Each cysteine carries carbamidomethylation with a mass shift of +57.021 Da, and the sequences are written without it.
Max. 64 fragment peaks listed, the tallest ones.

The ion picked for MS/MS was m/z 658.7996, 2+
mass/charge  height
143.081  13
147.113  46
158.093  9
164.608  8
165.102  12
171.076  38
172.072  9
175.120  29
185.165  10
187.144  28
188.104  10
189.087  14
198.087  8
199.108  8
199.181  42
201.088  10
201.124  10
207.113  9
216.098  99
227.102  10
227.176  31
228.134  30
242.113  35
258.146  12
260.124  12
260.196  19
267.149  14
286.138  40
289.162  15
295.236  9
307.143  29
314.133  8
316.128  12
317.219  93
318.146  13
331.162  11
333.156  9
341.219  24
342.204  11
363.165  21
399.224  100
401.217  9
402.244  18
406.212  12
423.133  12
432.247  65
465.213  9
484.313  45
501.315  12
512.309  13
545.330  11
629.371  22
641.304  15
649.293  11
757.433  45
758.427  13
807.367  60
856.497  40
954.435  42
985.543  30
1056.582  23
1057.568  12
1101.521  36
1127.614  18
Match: TNFFGTQDVCK, 99%
Formula: C57H85N15O19S | Monoisotopic mass: 1315.5867 Da | Intensity explained: 22% | Cleavages seen: 7 of 10 | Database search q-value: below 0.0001 | Stretches of unproven order: T1-N2, G5-T6, Q7-D8
Explained peaks: 147.113 -> y1, 188.104 -> a2, 198.087 -> b2-H2O, 216.098 -> b2, 307.143 -> y2, 363.165 -> b3, 406.212 -> y3, 649.293 -> y5, 807.367 -> y7, 954.435 -> y8

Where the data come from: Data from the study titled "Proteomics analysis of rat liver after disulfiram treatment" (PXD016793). The biological material was derived from Rattus norvegicus. Sample details: strain: Sprague-Dawley; material: liver; treatment: disulfiram; dose: 100 mg/kg body weight; medium: standard diet; time: 12 weeks. The sample was digested using trypsin. Acquisition details: instrument Q Exactive, fragmentation HCD.